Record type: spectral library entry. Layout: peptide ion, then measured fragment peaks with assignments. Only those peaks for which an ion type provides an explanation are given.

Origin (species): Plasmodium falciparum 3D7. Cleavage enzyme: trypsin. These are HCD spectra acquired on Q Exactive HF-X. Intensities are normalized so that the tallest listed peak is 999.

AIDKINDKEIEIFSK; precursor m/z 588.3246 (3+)
-----
    129.1026 : 939 y1-H2O
    147.1131 : 399 y1
    157.1338 : 999 a2
    234.1448 : 239 y2
    381.2158 : 206 y3
    494.2985 : 123 y4
    623.3417 : 190 y5
    736.4293 : 218 y6
    789.9256 : 252 y13 2+
    847.4542 : 87 y7-H2O
    865.4627 : 176 y7
    1222.6400 : 56 y10
-----
Certainty: 99%

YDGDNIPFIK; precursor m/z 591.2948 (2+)
-----
    84.0815 : 69 imm K-NH3
    86.0971 : 297 imm L/I
    87.0557 : 24 imm N
    120.0811 : 213 imm F
    129.1024 : 184 y1-H2O
    136.0758 : 999 imm Y
    147.1127 : 128 y1
    245.1293 : 112 PF internal
    251.1031 : 175 a2
    279.0979 : 135 b2
    358.2118 : 59 IPF internal
    402.1232 : 19 DGDN internal
    407.2637 : 27 y3
    451.1483 : 19 b4
    504.3184 : 432 y4
    617.3974 : 25 y5
    731.4482 : 47 y6
    846.4615 : 16 y7
    903.4959 : 130 y8
    1018.5216 : 105 y9
-----
Certainty: 99%

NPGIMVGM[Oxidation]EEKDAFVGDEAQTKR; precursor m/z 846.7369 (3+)
-----
    175.1197 : 179 y1
    184.1084 : 79 a2
    195.0772 : 162 b2-NH3
    212.1036 : 473 b2
    269.1251 : 438 b3
    354.2158 : 161 a4
    365.1832 : 197 b4-NH3
    382.2090 : 251 b4
    496.2255 : 135 b5-NH3
    612.3213 : 113 b6
    732.3995 : 263 y6
    904.4498 : 999 y8
    963.9479 : 303 y17 2+
    1003.5200 : 500 y9
    1013.4827 : 249 y18 2+
    1079.0045 : 381 y19 2+
    1135.5527 : 99 y20 2+
    1150.5864 : 204 y10
    1221.6218 : 161 y11
    1336.6497 : 166 y12
    1388.6099 : 46 b13
    1464.7513 : 41 y13
-----
Certainty: 99%

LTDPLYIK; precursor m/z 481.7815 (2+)
-----
    70.0658 : 191 imm P
    84.0815 : 154 imm K-NH3
    86.0971 : 999 imm L/I
    129.1024 : 290 y1-H2O
    136.0758 : 850 imm Y
    215.1384 : 79 b2
    326.1708 : 51 DPL internal
    374.2078 : 67 PLY internal
    633.3972 : 231 y5
    748.4232 : 80 y6
    849.4699 : 73 y7
-----
Certainty: 99%

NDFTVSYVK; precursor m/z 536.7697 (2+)
-----
    84.0816 : 490 imm K-NH3
    87.0560 : 493 a1
    88.0399 : 532 imm D
    120.0812 : 999 imm F
    202.0824 : 727 a2
    230.0773 : 806 b2
    377.1469 : 212 b3
    496.2773 : 533 y4
    595.3472 : 355 y5
    696.3911 : 604 y6
    843.4623 : 397 y7
    940.4916 : 65 y8-H2O
    958.4919 : 115 y8
-----
Certainty: 99%

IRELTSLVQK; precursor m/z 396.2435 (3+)
-----
    84.0452 : 11 imm E-H2O
    84.0816 : 67 imm K-NH3
    86.0973 : 999 imm L/I
    129.1028 : 105 y1-H2O
    130.0870 : 55 y1-NH3
    147.1133 : 102 y1
    258.1452 : 52 y2-NH3
    374.2416 : 56 y3
    399.2350 : 48 b3
    428.2516 : 103 SLVQ internal
    484.3253 : 29 a4
    487.3280 : 25 y4
    512.3225 : 50 b4
    574.3568 : 48 y5
    613.3699 : 16 b5
    682.3867 : 19 b6-H2O
    700.4039 : 22 b6
-----
Certainty: 99%